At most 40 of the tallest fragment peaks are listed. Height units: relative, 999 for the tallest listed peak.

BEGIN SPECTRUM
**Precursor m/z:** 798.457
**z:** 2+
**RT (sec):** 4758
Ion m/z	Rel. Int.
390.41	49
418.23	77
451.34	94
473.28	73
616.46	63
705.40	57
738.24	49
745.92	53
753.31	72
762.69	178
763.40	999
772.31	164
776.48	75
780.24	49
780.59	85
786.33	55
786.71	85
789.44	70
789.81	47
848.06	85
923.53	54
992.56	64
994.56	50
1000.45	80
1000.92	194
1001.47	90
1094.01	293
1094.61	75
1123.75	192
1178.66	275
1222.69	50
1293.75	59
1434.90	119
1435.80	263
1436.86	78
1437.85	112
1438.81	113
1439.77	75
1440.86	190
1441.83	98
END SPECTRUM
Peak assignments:
m/z 473.28: y4
m/z 992.56: y9
m/z 1178.66: y11
m/z 418.23: b1
m/z 705.40: b4
m/z 923.53: b6
m/z 994.56: b7
m/z 1123.75: b8
m/z 1222.69: b9
m/z 1293.75: b10
m/z 390.41: a1
m/z 789.44: parent-H2O(2+)
Peptide call: (tmtpro)-LSVTFAAEVAQR
Confidence: firm
Mods: a TMTpro tag on the N-terminus | Cleavages seen: 8 of 11 | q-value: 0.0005 | Order not fixed by the main ion series: S2-V3, F5-A6, Q11-R12

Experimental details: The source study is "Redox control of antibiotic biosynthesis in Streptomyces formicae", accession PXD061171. The biological material was derived from Streptomyces formicae. Digestion: trypsin. Precursors were fragmented using CID; instrument: Orbitrap Eclipse. The fragment scans are low resolution (about ±0.5 m/z).